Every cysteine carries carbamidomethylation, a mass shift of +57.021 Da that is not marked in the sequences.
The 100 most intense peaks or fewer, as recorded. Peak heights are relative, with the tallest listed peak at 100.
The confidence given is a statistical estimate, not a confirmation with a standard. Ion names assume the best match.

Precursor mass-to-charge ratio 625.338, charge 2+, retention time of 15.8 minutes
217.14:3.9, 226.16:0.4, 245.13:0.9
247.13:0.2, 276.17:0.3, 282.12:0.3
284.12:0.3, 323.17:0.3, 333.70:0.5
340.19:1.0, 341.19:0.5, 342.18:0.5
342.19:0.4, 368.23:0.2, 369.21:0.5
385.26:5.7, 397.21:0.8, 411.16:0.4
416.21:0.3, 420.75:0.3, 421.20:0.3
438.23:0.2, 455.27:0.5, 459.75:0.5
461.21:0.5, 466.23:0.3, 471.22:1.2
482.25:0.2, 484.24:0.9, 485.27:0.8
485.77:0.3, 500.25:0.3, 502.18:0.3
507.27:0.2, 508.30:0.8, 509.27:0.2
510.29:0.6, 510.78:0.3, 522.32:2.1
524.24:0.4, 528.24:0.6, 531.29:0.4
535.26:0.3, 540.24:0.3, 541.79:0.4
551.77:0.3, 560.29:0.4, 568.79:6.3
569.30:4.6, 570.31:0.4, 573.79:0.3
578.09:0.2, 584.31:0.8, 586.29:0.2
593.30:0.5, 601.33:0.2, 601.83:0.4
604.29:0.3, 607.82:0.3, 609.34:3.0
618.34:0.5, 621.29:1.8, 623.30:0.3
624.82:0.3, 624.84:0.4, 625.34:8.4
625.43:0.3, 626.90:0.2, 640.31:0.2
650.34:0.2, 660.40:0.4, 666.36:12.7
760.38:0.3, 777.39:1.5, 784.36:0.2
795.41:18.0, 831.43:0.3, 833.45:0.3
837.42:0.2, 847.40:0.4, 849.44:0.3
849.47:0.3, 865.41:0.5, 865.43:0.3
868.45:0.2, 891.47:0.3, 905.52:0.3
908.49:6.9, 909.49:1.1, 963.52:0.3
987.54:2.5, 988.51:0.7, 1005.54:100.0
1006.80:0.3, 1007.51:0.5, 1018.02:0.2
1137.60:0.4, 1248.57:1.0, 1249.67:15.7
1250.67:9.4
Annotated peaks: 217.14: a2+ | 245.13: b2+ | 282.12: internal-GSH | 340.19: internal-PLE | 341.19: internal-PLE iso1 | 342.18: b3+ | 368.23: y3-NH3+ | 385.26: y3+ | 397.21: internal-PLEG | 455.27: b4+ | 471.22: internal-MPLE | 484.24: internal-PLEGS | 522.32: y4+ | 560.29: y10-NH3++ | 568.79: y10++ | 569.30: y10++ iso1 | 584.31: b5+ | 609.34: y5+ | 621.29: internal-PLEGSH | 625.34: p++ | 666.36: y6+ | 777.39: y7-H2O+ | 795.41: y7+ | 837.42: a8+ | 847.40: b8-H2O+ | 865.41: b8+ | 891.47: y8-NH3+ | 908.49: y8+ | 909.49: y8+ iso1 | 987.54: y9-H2O+ | 988.51: y9-NH3+ | 1005.54: y9+ | 1249.67: p+ | 1250.67: p+ iso1
Rank 1: IMPLEGSHPLR, firm
Modifications: none
From protein: OsmC family protein (Amuc_1538, B2ULH2)
Location: 97-107
Species: Akkermansia muciniphila
Observed mass: 1248.661 Da

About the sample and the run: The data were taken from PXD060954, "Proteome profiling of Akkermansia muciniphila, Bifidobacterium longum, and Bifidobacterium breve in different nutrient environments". In terms of species, the sample is from Akkermansia muciniphila ATCC BAA-835. Experimental condition: strain: ATCC BAA-835; treatment: monoculture; medium: BHI base medium; material: cell pellet; time: 24 h. Proteolysis: trypsin. Acquisition instrument: timsTOF Pro.